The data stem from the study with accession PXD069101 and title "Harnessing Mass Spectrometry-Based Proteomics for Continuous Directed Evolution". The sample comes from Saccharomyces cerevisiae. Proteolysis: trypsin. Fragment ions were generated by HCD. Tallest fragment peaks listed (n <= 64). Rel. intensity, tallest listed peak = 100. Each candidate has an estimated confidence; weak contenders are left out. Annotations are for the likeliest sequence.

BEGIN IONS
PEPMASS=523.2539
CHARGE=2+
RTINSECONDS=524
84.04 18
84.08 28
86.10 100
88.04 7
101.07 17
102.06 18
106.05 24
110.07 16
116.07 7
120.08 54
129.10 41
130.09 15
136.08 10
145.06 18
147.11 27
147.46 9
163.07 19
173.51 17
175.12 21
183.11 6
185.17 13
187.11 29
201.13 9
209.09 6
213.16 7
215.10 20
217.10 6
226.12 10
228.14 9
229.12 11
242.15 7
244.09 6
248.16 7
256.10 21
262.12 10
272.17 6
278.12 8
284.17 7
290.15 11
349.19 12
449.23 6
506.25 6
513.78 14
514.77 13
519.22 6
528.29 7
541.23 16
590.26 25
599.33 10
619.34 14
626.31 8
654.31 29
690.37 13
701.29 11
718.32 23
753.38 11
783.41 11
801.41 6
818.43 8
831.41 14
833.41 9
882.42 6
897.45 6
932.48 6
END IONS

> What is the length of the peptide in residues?
Peptide length = 9 residues.

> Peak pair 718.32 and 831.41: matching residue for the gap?
Taking the difference yields 113.09, in agreement with leucine or isoleucine (L/I), residue mass 113.08.

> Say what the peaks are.
* 175.12 = y1 +R
* 290.15 = y2 +D
* 519.22 = y4 +ND
* 590.26 = y5 +A
* 718.32 = y6 +Q
* 831.41 = y7 +I
* 215.10 = b2 +DV
* 701.29 = y6-NH3
* 88.04 = a1
* 187.11 = a2
* 84.04 = Imm-Q-NH3
* 86.10 = Imm-L/I
* 101.07 = Imm-Q

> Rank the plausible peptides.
{"DVIQANDDR": "99%"}